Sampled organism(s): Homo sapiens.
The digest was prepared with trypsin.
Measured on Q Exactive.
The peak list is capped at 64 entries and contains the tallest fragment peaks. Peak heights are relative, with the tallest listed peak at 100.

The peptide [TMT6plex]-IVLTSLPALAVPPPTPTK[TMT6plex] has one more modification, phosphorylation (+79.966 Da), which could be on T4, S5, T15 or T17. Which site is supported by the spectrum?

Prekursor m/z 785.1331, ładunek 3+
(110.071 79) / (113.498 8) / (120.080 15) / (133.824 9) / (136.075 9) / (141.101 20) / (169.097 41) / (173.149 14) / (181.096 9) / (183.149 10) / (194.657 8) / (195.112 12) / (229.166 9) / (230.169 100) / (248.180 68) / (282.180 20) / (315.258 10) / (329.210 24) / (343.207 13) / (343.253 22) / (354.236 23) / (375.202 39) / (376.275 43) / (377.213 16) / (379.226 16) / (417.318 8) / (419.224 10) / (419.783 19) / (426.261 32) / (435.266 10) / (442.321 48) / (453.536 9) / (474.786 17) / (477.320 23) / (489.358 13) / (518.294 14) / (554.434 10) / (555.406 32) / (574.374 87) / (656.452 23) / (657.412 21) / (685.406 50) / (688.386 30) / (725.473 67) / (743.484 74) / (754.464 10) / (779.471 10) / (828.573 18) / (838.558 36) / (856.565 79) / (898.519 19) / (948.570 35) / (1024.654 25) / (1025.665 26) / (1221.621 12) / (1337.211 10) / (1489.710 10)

It is on T15, making the peptide [TMT6plex]-IVLTSLPALAVPPPT[Phospho]PTK[TMT6plex]. The modification must be on T15, not on T17, to fit y2+ at 477.320 and y3+ at 574.374. The ions b5+ at 743.484, b6+ at 856.565 and b8+ at 1024.654 fit T15 and not S5. Supporting ion data: b5+ at 743.484, b6+ at 856.565 and b8+ at 1024.654. Fit: T15, not T4.

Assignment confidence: 0.99
Peak identities: 230.17 intact tag, 574.37 y3+, 856.57 b6+, 743.48 b5+, 725.47 b5-H2O+, 442.32 b2+, 376.28 y1+, 169.10 internal PA, 838.56 b6-H2O+, 948.57 y7-H3PO4+, 555.41 b3+, 426.26 y6-H3PO4++, 1025.67 b8+ isotope, 1024.65 b8+, 329.21 y4-H3PO4++, 656.45 b4+, 477.32 y2+, 343.25 b1+, 657.41 y4-H3PO4+, 141.10 internal PA-CO, 282.18 internal LPA, 828.57 a6+, 474.79 y7-H3PO4++, 195.11 internal PP, 754.46 y5-H3PO4+, 315.26 a1+